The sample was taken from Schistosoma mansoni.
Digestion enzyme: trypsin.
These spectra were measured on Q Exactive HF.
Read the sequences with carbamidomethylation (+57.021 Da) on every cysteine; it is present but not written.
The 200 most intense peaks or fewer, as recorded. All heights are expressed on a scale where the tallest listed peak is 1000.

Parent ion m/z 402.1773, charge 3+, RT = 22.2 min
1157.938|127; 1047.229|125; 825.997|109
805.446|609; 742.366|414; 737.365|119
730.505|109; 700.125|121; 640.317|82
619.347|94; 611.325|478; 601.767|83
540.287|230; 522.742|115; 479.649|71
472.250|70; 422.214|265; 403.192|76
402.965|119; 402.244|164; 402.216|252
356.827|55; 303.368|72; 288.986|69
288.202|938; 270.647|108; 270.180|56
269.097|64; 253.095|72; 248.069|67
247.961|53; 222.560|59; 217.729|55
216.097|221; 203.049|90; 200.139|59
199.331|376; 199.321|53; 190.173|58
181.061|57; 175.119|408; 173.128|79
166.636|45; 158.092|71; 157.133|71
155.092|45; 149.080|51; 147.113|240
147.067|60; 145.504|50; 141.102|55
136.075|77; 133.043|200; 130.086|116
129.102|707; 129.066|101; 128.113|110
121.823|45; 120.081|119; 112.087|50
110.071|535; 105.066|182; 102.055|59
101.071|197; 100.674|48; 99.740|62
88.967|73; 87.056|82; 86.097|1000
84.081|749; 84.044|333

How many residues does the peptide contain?
Peptide length = 10 residues.

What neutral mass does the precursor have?
A neutral mass of 1203.510 Da follows from (m/z − 1.00728) × 3.

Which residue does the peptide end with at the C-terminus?
R (arginine).

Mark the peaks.
84.044 = immonium Q-NH3, 86.097 = immonium L/I, 101.071 = immonium Q, 110.071 = immonium H, 112.087 = immonium R-NH3, 133.043 = a1, 158.092 = y1-NH3, 175.119 = y1, 248.069 = b2, 270.647 = y4²⁺, 288.202 = y2, 522.742 = y9²⁺, 540.287 = y4, 611.325 = y5, 742.366 = y6

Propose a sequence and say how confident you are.
CSSQMAHDLR
Match confidence: near certain

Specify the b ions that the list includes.
b2.

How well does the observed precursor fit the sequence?
Expected m/z 402.1781; deviation -2.0 ppm.